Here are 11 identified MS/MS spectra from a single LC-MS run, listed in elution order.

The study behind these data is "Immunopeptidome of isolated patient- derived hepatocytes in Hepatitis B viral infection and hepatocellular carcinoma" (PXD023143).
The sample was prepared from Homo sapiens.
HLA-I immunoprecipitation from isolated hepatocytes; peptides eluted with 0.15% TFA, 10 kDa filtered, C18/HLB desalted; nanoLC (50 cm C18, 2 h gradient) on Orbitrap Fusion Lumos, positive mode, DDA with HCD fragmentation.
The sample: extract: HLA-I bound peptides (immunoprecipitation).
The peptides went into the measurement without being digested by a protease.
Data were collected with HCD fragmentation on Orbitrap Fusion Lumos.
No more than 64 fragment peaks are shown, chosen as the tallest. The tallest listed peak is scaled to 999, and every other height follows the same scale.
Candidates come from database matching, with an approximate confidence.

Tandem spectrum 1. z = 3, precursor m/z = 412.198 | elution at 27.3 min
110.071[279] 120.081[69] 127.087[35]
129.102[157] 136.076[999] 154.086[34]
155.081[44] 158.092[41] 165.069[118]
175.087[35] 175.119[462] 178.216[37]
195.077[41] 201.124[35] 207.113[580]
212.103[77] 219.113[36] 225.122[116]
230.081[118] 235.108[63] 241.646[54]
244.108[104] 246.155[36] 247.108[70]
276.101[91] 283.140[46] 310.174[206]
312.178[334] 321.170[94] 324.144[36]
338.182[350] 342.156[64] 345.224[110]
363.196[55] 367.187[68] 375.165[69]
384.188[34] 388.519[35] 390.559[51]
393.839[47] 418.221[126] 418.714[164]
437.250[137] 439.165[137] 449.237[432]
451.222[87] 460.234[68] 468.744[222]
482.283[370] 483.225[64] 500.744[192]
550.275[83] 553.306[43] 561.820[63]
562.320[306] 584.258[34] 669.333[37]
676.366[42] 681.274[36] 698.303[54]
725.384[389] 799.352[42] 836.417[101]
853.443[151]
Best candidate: AYM(ox)QYIHHR, probability 99%
Peak identities:
- immonium H, 110.071
- immonium Y, 136.076
- y1-NH3, 158.092
- y1, 175.119
- a2, 207.113
- y3++, 225.122
- b2, 235.108
- internal-M(ox)Q, 276.101
- y2, 312.178
- y5++, 363.196
- y8+++, 388.519
- y6-NH3++, 418.714
- internal-YM(ox)Q, 439.165
- y3, 449.237
- y7-CH4SO++, 468.744
- y7++, 500.744
- y4, 562.320
- y5, 725.384
- y6-NH3, 836.417
- y6, 853.443

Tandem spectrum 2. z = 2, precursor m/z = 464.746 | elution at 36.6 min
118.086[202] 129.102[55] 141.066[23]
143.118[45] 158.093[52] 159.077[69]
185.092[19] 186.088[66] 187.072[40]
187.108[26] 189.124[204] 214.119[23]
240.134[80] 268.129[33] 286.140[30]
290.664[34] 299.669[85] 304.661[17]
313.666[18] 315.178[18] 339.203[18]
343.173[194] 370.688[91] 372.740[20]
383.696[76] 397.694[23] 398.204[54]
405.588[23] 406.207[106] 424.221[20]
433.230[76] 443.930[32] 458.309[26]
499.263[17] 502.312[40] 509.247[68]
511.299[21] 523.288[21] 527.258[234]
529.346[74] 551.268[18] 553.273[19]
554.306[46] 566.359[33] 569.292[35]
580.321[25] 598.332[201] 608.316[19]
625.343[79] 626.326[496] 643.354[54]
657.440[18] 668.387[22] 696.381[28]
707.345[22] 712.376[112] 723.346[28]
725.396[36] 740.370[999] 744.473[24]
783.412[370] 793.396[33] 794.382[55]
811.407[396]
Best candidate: DARPSVNAV, probability 99%
Peak identities:
- y1, 118.086
- internal-NA-CO, 158.093
- a2, 159.077
- internal-PS, 185.092
- internal-NA, 186.088
- b2, 187.072
- internal-SV, 187.108
- y2, 189.124
- internal-VN, 214.119
- y3-NH3, 286.140
- b6-H2O++, 304.661
- b6++, 313.666
- a3, 315.178
- b3, 343.173
- b7++, 370.688
- b8-NH3++, 397.694
- internal-PSVN, 398.204
- b8++, 406.207
- a5, 499.263
- b5-H2O, 509.247
- b5, 527.258
- y6-NH3, 569.292
- a6, 598.332
- b6-H2O, 608.316
- b6, 626.326
- a7, 712.376
- b7-NH3, 723.346
- y7-NH3, 725.396
- b7, 740.370
- a8, 783.412
- b8-H2O, 793.396
- b8-NH3, 794.382
- b8, 811.407

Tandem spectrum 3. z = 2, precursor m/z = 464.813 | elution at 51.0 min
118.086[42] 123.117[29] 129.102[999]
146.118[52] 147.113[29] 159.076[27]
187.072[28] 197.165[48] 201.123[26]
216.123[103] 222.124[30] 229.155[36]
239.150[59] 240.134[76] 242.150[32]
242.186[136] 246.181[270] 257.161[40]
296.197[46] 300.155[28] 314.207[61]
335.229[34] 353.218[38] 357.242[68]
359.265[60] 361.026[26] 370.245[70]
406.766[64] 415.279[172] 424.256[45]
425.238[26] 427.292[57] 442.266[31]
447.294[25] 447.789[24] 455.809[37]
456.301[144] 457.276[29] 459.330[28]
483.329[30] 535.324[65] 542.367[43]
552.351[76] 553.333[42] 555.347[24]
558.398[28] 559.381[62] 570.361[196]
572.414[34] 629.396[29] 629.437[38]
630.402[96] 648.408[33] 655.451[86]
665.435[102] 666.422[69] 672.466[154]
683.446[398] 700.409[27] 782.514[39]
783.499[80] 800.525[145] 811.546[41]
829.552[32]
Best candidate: KQLSILKV, probability 99%
Peak identities:
- y1, 118.086
- internal-LS, 201.123
- y2-NH3, 229.155
- b2-H2O, 239.150
- b2-NH3, 240.134
- internal-QL, 242.150
- internal-LK, 242.186
- y2, 246.181
- b2, 257.161
- internal-LSI-H2O, 296.197
- internal-LSI, 314.207
- b3-NH3, 353.218
- y3, 359.265
- b3, 370.245
- internal-LSIL, 427.292
- internal-QLSI, 442.266
- precursor-H2O++, 455.809
- precursor-NH3++, 456.301
- b4, 457.276
- a5, 542.367
- b5-H2O, 552.351
- b5-NH3, 553.333
- y5, 559.381
- b5, 570.361
- a6, 655.451
- b6-H2O, 665.435
- b6-NH3, 666.422
- y6, 672.466
- b6, 683.446
- y7-H2O, 782.514
- y7-NH3, 783.499
- y7, 800.525
- b7, 811.546

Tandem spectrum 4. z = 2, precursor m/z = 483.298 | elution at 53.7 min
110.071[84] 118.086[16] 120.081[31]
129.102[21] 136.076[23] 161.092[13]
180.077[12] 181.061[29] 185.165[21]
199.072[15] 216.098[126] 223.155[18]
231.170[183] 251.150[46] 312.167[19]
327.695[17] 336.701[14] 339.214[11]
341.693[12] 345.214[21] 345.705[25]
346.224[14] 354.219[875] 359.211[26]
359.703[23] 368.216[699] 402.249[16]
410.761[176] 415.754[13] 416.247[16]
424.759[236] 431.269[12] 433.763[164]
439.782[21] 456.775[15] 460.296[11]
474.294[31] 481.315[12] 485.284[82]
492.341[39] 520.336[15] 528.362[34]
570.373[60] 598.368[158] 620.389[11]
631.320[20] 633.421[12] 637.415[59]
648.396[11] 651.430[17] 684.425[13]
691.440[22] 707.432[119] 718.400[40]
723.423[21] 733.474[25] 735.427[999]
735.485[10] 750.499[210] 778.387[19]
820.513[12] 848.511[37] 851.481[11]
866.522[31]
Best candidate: SQLRLHLV, probability 99%
Peak identities:
- immonium H, 110.071
- y1, 118.086
- b2-NH3, 199.072
- b2, 216.098
- internal-LH-CO, 223.155
- y2, 231.170
- internal-LH, 251.150
- b6-H2O++, 359.211
- b6-NH3++, 359.703
- b6++, 368.216
- b7-H2O++, 415.754
- b7-NH3++, 416.247
- b7++, 424.759
- y7-NH3++, 431.269
- y7++, 439.782
- precursor-H2O++, 474.294
- y4, 481.315
- b4, 485.284
- internal-LRLH, 520.336
- a5, 570.373
- b5, 598.368
- y5-NH3, 620.389
- y5, 637.415
- a6, 707.432
- b6-NH3, 718.400
- y6-NH3, 733.474
- b6, 735.427
- y6, 750.499
- a7, 820.513
- b7, 848.511

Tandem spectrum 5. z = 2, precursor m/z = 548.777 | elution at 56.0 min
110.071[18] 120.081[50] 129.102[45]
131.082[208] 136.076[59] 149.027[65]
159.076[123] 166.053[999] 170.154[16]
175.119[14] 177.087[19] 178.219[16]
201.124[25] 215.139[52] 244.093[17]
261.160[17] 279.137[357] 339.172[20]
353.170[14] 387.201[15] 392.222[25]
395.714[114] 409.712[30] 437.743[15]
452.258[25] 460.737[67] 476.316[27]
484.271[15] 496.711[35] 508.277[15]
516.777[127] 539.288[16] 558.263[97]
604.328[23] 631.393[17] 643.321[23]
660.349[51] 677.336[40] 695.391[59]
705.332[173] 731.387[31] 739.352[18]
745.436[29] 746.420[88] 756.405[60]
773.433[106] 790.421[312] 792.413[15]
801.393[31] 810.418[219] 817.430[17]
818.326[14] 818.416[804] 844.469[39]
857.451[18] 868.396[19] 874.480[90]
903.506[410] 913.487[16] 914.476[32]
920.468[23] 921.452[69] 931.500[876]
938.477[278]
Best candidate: SAQDRFLIM(ox), probability 99%
Peak identities:
- immonium F, 120.081
- a2, 131.082
- b2, 159.076
- y1, 166.053
- y2-CH4SO, 215.139
- internal-QD, 244.093
- internal-FL, 261.160
- y2, 279.137
- b6++, 353.170
- y3, 392.222
- b7++, 409.712
- y7-H2O++, 460.737
- precursor-CH4SO++, 516.777
- y4, 539.288
- b5, 558.263
- y5-CH4SO, 631.393
- a6, 677.336
- y5, 695.391
- b6, 705.332
- y6-CH4SO, 746.420
- a7, 790.421
- y6-H2O, 792.413
- b7-NH3, 801.393
- y6, 810.418
- b7, 818.416
- y7-CH4SO, 874.480
- a8, 903.506
- b8-H2O, 913.487
- b8-NH3, 914.476
- y7-H2O, 920.468
- y7-NH3, 921.452
- b8, 931.500
- y7, 938.477

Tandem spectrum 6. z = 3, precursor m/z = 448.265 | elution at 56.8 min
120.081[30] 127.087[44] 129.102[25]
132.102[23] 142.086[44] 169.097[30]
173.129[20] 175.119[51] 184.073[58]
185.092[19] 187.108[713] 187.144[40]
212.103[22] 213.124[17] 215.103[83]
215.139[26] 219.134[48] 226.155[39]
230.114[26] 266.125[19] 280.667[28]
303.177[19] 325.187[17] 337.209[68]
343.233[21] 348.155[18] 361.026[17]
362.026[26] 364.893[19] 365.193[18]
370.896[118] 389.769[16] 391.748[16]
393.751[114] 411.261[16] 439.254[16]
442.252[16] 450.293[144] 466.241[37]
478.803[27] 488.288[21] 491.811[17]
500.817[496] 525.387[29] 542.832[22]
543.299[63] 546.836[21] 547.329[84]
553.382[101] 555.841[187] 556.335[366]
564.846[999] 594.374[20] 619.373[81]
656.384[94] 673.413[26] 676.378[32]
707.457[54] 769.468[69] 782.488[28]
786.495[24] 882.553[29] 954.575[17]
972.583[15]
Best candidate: DVQTLLLTRQR, probability 99%
Peak identities:
- y1, 175.119
- a2, 187.108
- internal-TL-CO, 187.144
- internal-QT-H2O, 212.103
- b2, 215.103
- internal-TL, 215.139
- internal-QT, 230.114
- y4++, 280.667
- y2, 303.177
- y5++, 337.209
- y6++, 393.751
- y3-NH3, 442.252
- y7++, 450.293
- y8-H2O++, 491.811
- y8++, 500.817
- y4-NH3, 543.299
- y9-H2O++, 555.841
- y9-NH3++, 556.335
- y9++, 564.846
- y5-NH3, 656.384
- y5, 673.413
- y6-NH3, 769.468
- y6, 786.495
- y7-NH3, 882.553

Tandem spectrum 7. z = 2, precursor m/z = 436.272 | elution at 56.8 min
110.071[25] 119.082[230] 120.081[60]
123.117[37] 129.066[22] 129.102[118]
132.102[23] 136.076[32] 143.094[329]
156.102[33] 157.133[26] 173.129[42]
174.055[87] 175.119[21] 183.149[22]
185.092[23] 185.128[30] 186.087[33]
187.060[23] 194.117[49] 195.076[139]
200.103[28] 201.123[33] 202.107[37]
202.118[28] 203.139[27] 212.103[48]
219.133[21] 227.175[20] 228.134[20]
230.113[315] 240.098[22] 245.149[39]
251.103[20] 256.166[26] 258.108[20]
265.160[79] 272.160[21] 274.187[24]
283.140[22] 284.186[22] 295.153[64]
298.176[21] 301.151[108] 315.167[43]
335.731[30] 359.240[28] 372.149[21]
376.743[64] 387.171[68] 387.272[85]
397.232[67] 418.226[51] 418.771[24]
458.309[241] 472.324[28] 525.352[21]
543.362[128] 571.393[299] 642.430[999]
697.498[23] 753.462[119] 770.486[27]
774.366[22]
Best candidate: TQALALRV, probability 99%
Peak identities:
- internal-AL-CO, 157.133
- internal-AL, 185.128
- internal-QA, 200.103
- a2, 202.118
- b2-H2O, 212.103
- b2, 230.113
- internal-ALA, 256.166
- y2, 274.187
- b3-H2O, 283.140
- b3, 301.151
- y3, 387.272
- y4, 458.309
- y5, 571.393
- y6, 642.430
- y7-NH3, 753.462
- y7, 770.486

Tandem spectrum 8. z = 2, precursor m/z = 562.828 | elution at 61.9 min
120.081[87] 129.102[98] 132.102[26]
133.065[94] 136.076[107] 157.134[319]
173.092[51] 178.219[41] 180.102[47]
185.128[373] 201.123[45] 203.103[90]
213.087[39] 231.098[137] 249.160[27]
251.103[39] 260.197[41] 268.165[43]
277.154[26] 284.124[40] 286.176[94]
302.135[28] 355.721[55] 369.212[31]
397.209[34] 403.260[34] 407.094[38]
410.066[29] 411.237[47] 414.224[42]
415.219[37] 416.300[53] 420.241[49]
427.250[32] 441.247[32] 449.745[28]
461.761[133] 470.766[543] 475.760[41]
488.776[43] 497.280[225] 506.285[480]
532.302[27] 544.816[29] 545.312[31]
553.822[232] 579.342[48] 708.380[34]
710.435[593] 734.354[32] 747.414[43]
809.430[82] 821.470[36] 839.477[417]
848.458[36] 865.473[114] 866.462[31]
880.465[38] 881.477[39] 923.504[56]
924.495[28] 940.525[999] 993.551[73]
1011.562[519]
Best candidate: IATEFFRKL, probability 99%
Peak identities:
- immonium F, 120.081
- y1, 132.102
- a2, 157.134
- internal-AT, 173.092
- b2, 185.128
- internal-TE-CO, 203.103
- internal-TE-H2O, 213.087
- internal-TE, 231.098
- y2, 260.197
- b3-H2O, 268.165
- internal-ATE-H2O, 284.124
- b3, 286.176
- internal-ATE, 302.135
- y5++, 355.721
- b4-H2O, 397.209
- y6-H2O++, 411.237
- b4, 415.219
- y3, 416.300
- y6++, 420.241
- y7-H2O++, 461.761
- y7++, 470.766
- b8++, 497.280
- y8++, 506.285
- precursor-H2O++, 553.822
- internal-FFRK, 579.342
- y5, 710.435
- y6-H2O, 821.470
- y6, 839.477
- y7-NH3, 923.504
- y7, 940.525
- b8, 993.551
- y8, 1011.562

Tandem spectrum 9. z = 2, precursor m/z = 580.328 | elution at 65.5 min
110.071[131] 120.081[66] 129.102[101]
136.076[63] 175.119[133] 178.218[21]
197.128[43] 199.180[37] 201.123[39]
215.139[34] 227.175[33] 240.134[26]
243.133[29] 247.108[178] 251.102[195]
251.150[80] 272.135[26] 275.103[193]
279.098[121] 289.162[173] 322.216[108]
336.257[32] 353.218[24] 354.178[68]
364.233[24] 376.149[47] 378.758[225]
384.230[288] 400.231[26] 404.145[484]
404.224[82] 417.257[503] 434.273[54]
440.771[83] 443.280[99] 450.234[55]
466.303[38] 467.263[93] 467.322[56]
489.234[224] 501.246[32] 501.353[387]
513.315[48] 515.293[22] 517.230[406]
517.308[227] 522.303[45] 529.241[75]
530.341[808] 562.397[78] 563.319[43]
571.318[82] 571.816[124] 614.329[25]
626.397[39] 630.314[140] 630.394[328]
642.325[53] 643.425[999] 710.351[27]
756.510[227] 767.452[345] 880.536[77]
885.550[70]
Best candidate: (pyro)-QYEILLKNR, probability 99%
Peak identities:
- immonium Y, 136.076
- y1, 175.119
- internal-IL-CO, 199.180
- internal-EI-CO, 215.139
- internal-IL, 227.175
- internal-EI, 243.133
- a2, 247.108
- y2-NH3, 272.135
- b2, 275.103
- y2, 289.162
- y5++, 322.216
- a3, 376.149
- y6++, 378.758
- y3-NH3, 400.231
- b3, 404.145
- y3, 417.257
- y7-H2O++, 434.273
- y7++, 443.280
- a4, 489.234
- y4-NH3, 513.315
- b4, 517.230
- y4, 530.341
- precursor-H2O++, 571.318
- precursor-NH3++, 571.816
- y5-NH3, 626.397
- b5, 630.314
- y5, 643.425
- y6, 756.510
- y7, 885.550
Looks chimeric with: DYLHLLTQR (2+), giving b2 279.098, y3 404.224, y4 517.308, b4 529.241, y5 630.394, b5 642.325, y6 767.452, y7 880.536

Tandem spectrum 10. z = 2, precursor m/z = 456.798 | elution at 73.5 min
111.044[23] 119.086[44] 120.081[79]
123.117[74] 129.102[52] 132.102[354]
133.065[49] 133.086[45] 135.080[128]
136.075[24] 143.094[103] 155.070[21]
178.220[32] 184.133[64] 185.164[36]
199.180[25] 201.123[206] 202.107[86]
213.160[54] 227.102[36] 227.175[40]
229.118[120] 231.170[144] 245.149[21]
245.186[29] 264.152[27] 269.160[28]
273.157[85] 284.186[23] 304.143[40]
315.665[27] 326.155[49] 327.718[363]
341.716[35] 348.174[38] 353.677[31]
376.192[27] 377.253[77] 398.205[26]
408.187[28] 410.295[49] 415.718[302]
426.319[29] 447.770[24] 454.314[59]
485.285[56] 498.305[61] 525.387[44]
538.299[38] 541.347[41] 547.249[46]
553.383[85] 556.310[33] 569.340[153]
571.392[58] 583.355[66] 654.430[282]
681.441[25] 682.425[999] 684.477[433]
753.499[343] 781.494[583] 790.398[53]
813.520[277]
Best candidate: VELRALVI, probability 99%
Peak identities:
- y1, 132.102
- a2, 201.123
- y2-H2O, 213.160
- b2, 229.118
- y2, 231.170
- b6++, 341.716
- internal-LRAL, 454.314
- b4, 498.305
- a5, 541.347
- b5, 569.340
- y5, 571.392
- a6, 654.430
- b6, 682.425
- y6, 684.477
- a7, 753.499
- b7, 781.494
- y7, 813.520

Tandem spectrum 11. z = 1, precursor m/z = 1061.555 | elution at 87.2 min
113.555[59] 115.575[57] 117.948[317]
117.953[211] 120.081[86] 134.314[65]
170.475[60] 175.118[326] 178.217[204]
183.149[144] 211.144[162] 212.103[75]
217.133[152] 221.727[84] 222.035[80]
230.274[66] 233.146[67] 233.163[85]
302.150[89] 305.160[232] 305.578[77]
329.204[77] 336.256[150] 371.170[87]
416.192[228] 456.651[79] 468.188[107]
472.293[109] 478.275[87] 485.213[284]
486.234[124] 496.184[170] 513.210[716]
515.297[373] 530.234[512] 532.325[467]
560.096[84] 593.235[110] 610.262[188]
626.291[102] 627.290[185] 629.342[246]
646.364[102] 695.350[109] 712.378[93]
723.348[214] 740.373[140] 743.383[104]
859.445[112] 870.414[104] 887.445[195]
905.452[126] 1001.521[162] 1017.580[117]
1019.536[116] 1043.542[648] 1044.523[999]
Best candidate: PFGNNPIFR, probability 99%
Peak identities:
- immonium F, 120.081
- y1, 175.118
- internal-PI-CO, 183.149
- internal-PI, 211.144
- internal-NP, 212.103
- a2, 217.133
- b3, 302.150
- b4, 416.192
- b5-NH3, 513.210
- y4-NH3, 515.297
- b5, 530.234
- y4, 532.325
- b6-NH3, 610.262
- b6, 627.290
- y5-NH3, 629.342
- y5, 646.364
- a7, 712.378
- b7-NH3, 723.348
- b7, 740.373
- y6-NH3, 743.383
- a8, 859.445
- b8-NH3, 870.414
- b8, 887.445
- precursor-H2O, 1043.542
- precursor-NH3, 1044.523